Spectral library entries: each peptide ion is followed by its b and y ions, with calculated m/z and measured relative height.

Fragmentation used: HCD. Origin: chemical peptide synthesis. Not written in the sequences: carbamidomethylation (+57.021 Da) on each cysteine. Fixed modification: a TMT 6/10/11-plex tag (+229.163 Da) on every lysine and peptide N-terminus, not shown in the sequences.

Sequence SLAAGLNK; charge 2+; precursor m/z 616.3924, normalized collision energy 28
317.202=490 = b(1)
376.276=420 = y(1)
430.286=779 = b(2)
490.319=529 = y(2)
501.323=999 = b(3)
572.361=869 = b(4)
603.403=240 = y(3)
629.382=300 = b(5)
660.424=909 = y(4)
731.461=719 = y(5)
742.466=300 = b(6)
802.498=569 = y(6)
856.509=210 = b(7)
915.582=330 = y(7)

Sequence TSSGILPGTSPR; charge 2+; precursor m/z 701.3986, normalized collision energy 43
175.119=500 = y(1)
272.172=460 = y(2)
331.218=310 = b(1)
359.204=120 = y(3)
418.250=200 = b(2)
460.251=30 = y(4)
505.282=200 = b(3)
517.273=80 = y(5)
562.303=929 = b(4)
614.326=539 = y(6)
675.387=999 = b(5)
727.410=120 = y(7)
788.472=569 = b(6)
897.515=100 = y(9)
942.546=40 = b(8)
984.547=80 = y(10)
1071.579=120 = y(11)
1227.678=80 = b(11)

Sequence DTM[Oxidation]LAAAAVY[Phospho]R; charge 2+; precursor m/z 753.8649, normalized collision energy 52
175.119=999 = y(1)
330.149=20 = y(5)++
345.197=809 = b(1)
418.149=160 = y(2)
446.245=410 = b(2)
517.217=80 = y(3)
588.254=100 = y(4)
593.280=170 = b(3)
659.291=80 = y(5)
706.364=70 = b(4)
730.328=60 = y(6)
777.401=40 = b(5)
801.365=80 = y(7)
848.439=20 = b(6)
914.450=40 = y(8)

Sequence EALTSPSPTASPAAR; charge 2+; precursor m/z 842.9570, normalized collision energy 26
175.119=360 = y(1)
246.156=20 = y(2)
317.193=10 = y(3)
359.213=669 = b(1)
414.246=210 = y(4)
430.250=569 = b(2)
501.278=120 = y(5)
543.334=929 = b(3)
572.315=50 = y(6)
644.382=759 = b(4)
731.414=999 = b(5)
770.416=190 = y(8)
828.466=260 = b(6)
857.448=60 = y(9)
915.498=230 = b(7)
954.500=999 = y(10)
1041.532=539 = y(11)
1142.580=619 = y(12)
1184.636=110 = b(10)
1255.664=260 = y(13)
1271.668=220 = b(11)
1326.701=340 = y(14)
1439.758=20 = b(13)
1510.795=110 = b(14)

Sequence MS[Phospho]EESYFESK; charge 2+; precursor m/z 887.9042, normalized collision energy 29
361.211=320 = b(1)
376.276=999 = y(1)
463.308=579 = y(2)
528.209=80 = b(2)
592.350=220 = y(3)
657.252=80 = b(3)
739.419=270 = y(4)
786.294=130 = b(4)
902.482=160 = y(5)
989.514=330 = y(6)
1118.557=190 = y(7)
1183.458=50 = b(7)
1247.599=260 = y(8)
1312.501=80 = b(8)
1414.598=50 = y(9)

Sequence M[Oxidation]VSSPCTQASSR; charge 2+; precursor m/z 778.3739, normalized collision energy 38
175.119=619 = y(1)
262.151=160 = y(2)
377.206=589 = b(1)
420.220=270 = y(4)
476.274=140 = b(2)
548.279=230 = y(5)
563.306=110 = b(3)
649.326=130 = y(6)
650.338=310 = b(4)
906.410=999 = y(8)
907.422=490 = b(6)
993.442=500 = y(9)
1080.474=919 = y(10)
1179.542=739 = y(11)

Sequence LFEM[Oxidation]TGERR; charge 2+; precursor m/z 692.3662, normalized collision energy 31
175.119=999 = y(1)
331.220=190 = y(2)
343.254=130 = b(1)
490.323=40 = b(2)
517.284=30 = y(4)
605.310=110 = b(8)++
618.332=20 = y(5)
619.365=120 = b(3)
765.367=40 = y(6)
766.401=20 = b(4)
924.470=20 = b(6)
1041.478=30 = y(8)
1053.512=160 = b(7)
1209.614=330 = b(8)

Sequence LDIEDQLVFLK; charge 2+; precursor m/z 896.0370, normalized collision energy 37
343.254=250 = b(1)
376.276=669 = y(1)
458.281=999 = b(2)
489.360=410 = y(2)
571.365=220 = b(3)
636.428=699 = y(3)
700.408=260 = b(4)
735.497=320 = y(4)
815.435=769 = b(5)
848.581=150 = y(5)
943.493=539 = b(6)
976.639=260 = y(6)
1056.578=490 = b(7)
1091.666=120 = y(7)
1155.646=390 = b(8)
1220.709=110 = y(8)
1302.714=180 = b(9)
1333.793=100 = y(9)
1415.798=70 = b(10)
1448.820=80 = y(10)

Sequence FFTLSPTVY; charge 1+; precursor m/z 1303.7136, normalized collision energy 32
281.150=10 = y(2)
377.239=240 = b(1)
479.250=70 = y(4)
524.307=300 = b(2)
566.282=20 = y(5)
625.355=719 = b(3)
738.439=719 = b(4)
825.471=999 = b(5)
922.524=10 = b(6)
1023.571=190 = b(7)
1122.640=110 = b(8)

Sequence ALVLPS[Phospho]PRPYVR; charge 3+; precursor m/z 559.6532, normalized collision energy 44
175.119=709 = y(1)
267.655=20 = y(4)++
274.187=30 = y(2)
301.207=430 = b(1)
345.706=20 = y(5)++
394.232=589 = y(6)++
414.291=999 = b(2)
437.251=40 = y(3)
513.360=969 = b(3)
534.303=549 = y(4)
626.444=360 = b(4)
787.457=20 = y(6)

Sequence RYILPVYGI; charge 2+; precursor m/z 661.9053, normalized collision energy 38
132.102=80 = y(1)
189.123=180 = y(2)
352.187=130 = y(3)
386.271=60 = b(1)
388.255=260 = b(4)++
436.781=999 = b(5)++
486.316=599 = b(6)++
548.308=60 = y(5)
549.335=40 = b(2)
567.847=190 = b(7)++
596.358=140 = b(8)++
662.419=350 = b(3)
775.503=220 = b(4)
872.556=50 = b(5)
971.624=250 = b(6)
1134.687=40 = b(7)
1191.709=30 = b(8)

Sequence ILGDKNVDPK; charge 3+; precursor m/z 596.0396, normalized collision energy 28
343.254=110 = b(1)
376.276=20 = y(1)
456.338=40 = b(2)
473.328=999 = y(2)
493.326=40 = b(5)++
550.347=60 = b(6)++
579.866=290 = y(6)++
588.355=30 = y(3)
599.882=80 = b(7)++
628.387=140 = b(4)
657.395=979 = b(8)++
665.890=40 = y(8)++
687.424=10 = y(4)
722.432=70 = y(9)++

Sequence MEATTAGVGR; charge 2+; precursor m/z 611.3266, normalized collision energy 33
175.119=579 = y(1)
232.140=100 = y(2)
331.209=50 = y(3)
361.211=450 = b(1)
388.230=130 = y(4)
459.267=100 = y(5)
490.253=559 = b(2)
560.315=160 = y(6)
561.290=220 = b(3)
661.363=190 = y(7)
662.338=240 = b(4)
732.400=649 = y(8)
763.386=270 = b(5)
834.423=290 = b(6)
861.442=599 = y(9)
891.444=999 = b(7)
990.513=370 = b(8)
1047.534=380 = b(9)